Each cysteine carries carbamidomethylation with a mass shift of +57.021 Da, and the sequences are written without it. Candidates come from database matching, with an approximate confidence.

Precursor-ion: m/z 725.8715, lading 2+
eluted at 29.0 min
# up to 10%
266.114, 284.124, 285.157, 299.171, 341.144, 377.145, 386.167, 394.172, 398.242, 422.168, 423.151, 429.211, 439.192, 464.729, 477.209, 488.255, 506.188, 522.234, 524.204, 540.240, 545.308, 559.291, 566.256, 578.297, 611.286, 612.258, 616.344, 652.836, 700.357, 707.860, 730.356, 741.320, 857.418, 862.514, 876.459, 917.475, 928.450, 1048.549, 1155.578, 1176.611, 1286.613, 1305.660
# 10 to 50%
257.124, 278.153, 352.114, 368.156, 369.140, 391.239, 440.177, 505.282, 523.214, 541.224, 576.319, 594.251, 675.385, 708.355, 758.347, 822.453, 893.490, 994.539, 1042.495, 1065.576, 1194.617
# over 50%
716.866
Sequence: QQEATAFVANLMK (0.99)
PTMs: none; Matched intensity: 78%; Stretches of unproven order: M12-K13
Peak labels: y2 = 278.153; y3 = 391.239; y4 = 505.282; y5 = 576.319; y6 = 675.385; y7 = 822.453; y8 = 893.490; y9 = 994.539; y10 = 1065.576; y11 = 1194.617; b2 = 257.124; b3 = 386.167; y4-NH3 = 488.255; y5-NH3 = 559.291; y8-NH3 = 876.459; y10-NH3 = 1048.549; y11-H2O = 1176.611; y12-NH3 = 1305.660; y12-H2O^2+ = 652.836; b3-H2O = 368.156; b3-NH3 = 369.140; b4-H2O = 439.192; b4-NH3 = 440.177; b5-H2O = 540.240; b5-NH3 = 541.224; b6-NH3 = 612.258; b7-H2O = 758.347; b8-H2O = 857.418; b9-H2O = 928.450; b10-H2O = 1042.495; b11-H2O = 1155.578; b12-H2O = 1286.613; p-H2O^2+ = 716.866; int(VAN) = 285.157; int(ANL) = 299.171; int(VANL) = 398.242

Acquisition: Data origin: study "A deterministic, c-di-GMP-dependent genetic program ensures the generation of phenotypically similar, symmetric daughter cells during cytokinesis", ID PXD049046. Organism(s): Myxococcus xanthus. Recorded for this sample: material: cells; treatment: biotin 100 µM and cephalexin 35 µg/ml; time: 4 h; medium: 1% CTT liquid medium; extract: streptavidin enrichment of biotinylated proteins, on-bead tryptic digest. Digestion enzyme: trypsin. Mass spectrometer: Orbitrap Exploris 480. Fragmentation method: HCD.